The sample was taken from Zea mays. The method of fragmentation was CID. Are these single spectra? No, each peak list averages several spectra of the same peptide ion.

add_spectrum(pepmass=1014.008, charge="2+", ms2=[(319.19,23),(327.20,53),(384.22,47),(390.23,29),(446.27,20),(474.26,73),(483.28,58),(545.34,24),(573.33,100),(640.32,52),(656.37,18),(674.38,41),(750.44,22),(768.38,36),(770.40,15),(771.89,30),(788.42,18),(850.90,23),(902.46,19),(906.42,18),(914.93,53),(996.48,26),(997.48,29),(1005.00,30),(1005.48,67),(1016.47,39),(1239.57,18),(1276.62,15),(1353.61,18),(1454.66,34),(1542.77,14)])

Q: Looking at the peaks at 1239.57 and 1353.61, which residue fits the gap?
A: Spacing 114.04 -> asparagine (N), residue mass 114.04.

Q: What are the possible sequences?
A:
1) VVQFVTNNEDLQSYAATK: 99%

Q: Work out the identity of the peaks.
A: y3 319.19, b3 327.20, y4 390.23, a4 446.27, b4 474.26, a5 545.34, b5 573.33, y6 640.32, b6-H2O 656.37, b6 674.38, y7 768.38, b7 788.42, y15²⁺ 850.90, b8 902.46, y16-NH3²⁺ 906.42, y16²⁺ 914.93, y9 996.48, y9 13C 997.48, p-H2O²⁺ 1005.00, p-NH3²⁺ 1005.48, y11 1239.57, y12 1353.61, y13 1454.66